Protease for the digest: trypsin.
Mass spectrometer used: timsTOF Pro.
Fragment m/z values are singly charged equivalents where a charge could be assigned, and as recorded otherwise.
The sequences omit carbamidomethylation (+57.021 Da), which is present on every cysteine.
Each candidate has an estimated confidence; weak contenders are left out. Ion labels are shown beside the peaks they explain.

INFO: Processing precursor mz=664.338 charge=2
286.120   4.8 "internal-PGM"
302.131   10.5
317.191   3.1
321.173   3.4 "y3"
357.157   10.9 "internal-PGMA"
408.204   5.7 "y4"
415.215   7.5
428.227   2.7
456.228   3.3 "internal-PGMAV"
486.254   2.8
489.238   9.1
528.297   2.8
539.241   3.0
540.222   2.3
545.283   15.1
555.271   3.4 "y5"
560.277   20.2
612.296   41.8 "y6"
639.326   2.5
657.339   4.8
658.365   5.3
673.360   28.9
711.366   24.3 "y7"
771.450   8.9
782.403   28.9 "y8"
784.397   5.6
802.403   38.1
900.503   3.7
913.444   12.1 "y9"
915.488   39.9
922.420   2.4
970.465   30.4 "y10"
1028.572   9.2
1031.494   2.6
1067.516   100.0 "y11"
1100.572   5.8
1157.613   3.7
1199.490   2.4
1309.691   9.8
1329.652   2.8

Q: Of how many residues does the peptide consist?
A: Peptide length = 13 residues.

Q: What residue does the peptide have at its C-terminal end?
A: Lysine, symbol K.

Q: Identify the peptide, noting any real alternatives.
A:
  FLPGMAVGFSSSK 99%